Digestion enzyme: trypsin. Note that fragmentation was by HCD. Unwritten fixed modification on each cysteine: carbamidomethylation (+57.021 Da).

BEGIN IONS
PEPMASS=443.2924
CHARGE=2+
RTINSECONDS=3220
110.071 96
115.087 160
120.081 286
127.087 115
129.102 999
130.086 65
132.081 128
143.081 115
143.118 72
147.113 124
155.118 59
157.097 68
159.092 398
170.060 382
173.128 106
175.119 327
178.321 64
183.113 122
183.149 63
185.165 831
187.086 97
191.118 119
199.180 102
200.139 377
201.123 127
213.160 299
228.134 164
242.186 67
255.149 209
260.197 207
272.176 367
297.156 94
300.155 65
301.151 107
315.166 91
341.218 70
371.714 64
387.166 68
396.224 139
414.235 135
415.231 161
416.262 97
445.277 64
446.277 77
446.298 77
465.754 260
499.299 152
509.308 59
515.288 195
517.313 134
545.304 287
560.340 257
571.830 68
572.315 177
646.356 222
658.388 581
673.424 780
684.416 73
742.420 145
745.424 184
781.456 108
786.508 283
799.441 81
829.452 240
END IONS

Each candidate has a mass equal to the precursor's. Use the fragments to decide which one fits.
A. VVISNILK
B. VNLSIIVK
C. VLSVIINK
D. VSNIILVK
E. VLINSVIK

E fits best. Matched b and y ion counts: 3 for A, 3 for B, 4 for C, 4 for D and 7 for E.

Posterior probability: 0.99
Assigned peaks:
y1-H2O+	129.102
y1-NH3+	130.086
y1+	147.113
a2+	185.165
b2+	213.160
y2-H2O+	242.186
y2+	260.197
internal INS-H2O	297.156
internal NSV	301.151
internal INS	315.166
internal LIN	341.218
internal INSV	414.235
y4+	446.298
b5-H2O+	509.308
y5+	560.340
y6+	673.424
y7+	786.508
Probably mixed in: AAVEAWLK (2+, m/z 444.25): b2+ 143.081, y3+ 446.277, y4+ 517.313, y5+ 646.356, y6+ 745.424